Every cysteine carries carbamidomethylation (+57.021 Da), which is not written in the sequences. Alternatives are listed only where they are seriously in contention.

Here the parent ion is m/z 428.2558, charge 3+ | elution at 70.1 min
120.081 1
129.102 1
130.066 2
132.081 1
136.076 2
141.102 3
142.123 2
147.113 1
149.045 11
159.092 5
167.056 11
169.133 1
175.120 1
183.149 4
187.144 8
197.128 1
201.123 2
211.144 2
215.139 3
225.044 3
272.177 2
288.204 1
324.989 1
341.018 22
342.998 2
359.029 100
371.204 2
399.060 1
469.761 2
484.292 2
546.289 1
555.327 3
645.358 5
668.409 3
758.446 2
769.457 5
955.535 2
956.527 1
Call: LTLWTLALHSK - very strong
Molecular formula: C61H99N15O15
Precursor mass error: +0.8 ppm
Bond coverage: 8 of 10
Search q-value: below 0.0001
Protein match: Apolipoprotein Ba (apoba, A0A8C4DSJ0)
Taxon: Dicentrarchus labrax
Measured neutral mass: 1281.746 Da
Stretches of unproven order: L1-T2, H9-S10
Ion assignments: 129.102: y1-H2O, 147.113: y1, 159.092: immonium W, 187.144: a2, 197.128: b2-H2O, 215.139: b2, 371.204: y3, 469.761: y8-NH3(2+), 484.292: y4, 555.327: y5, 668.409: y6, 769.457: y7, 955.535: y8

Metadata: Organism of origin: Dicentrarchus labrax. Conditions of this sample: material: blood serum. Digestion of the proteins employed trypsin. The spectra were recorded on Orbitrap Exploris 480.